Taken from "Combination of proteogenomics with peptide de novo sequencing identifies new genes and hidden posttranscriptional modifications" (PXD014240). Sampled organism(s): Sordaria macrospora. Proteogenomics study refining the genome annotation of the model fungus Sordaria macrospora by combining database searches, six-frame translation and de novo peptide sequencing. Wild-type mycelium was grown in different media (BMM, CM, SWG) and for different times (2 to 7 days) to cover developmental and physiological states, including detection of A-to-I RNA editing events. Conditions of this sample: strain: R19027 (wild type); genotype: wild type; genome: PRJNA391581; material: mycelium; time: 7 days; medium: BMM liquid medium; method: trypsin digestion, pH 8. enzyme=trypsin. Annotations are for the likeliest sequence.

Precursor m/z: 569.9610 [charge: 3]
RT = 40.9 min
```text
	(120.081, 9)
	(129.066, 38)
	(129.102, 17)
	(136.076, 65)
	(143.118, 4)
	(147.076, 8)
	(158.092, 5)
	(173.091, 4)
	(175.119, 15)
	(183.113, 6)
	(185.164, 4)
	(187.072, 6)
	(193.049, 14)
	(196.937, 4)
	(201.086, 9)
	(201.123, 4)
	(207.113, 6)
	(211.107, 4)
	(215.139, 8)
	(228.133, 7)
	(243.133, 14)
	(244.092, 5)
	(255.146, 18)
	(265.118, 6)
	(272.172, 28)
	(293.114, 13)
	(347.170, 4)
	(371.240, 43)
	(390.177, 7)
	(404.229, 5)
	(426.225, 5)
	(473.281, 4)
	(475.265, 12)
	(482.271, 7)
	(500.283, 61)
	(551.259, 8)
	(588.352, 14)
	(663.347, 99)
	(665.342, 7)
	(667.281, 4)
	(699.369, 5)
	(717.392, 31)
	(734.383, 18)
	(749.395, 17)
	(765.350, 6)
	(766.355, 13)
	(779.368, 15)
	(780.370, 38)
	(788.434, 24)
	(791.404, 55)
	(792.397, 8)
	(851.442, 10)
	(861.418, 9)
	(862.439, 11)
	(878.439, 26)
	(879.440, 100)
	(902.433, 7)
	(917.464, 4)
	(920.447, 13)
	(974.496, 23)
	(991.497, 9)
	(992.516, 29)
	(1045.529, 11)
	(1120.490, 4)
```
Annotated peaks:
175.119	y1 +R
272.172	y2 +P
371.240	y3 +V
500.283	y4 +E
663.347	y5 +Y
734.383	y6 +A
791.404	y7 +G
920.447	y8 +E
404.229	b3 +KFQ
475.265	b4 +A
588.352	b5 +L
717.392	b6 +E
788.434	b7 +A
917.464	b8 +E
974.496	b9 +G
1045.529	b10 +A
158.092	y1-NH3
255.146	y2-NH3
482.271	y4-H2O
902.433	y8-H2O
129.066	int GA
173.091	int EA-CO
187.072	int EG
201.086	int EA
215.139	int LE-CO
243.133	int LE
265.118	int YE-CO
293.114	int YE
347.170	int FQA
120.081	F immonium
136.076	Y immonium
Likeliest peptide: KFQALEAEGAYEVPR
Est. probability: 0.99
Also possible: none close
Modifications: none; Formula: C77H118N20O24; Calculated mass: 1706.8628 Da; Mass error: -0.9 ppm; Share of listed intensity explained: 62%; Backbone bonds with an ion: 12 of 14; Protein: Aminotransferase class I/classII large domain-containing protein (SMACR_07234, A0A8S8ZL35); Position in protein: 472-486; Taxon: Sordaria macrospora; Precursor neutral mass: 1706.861 Da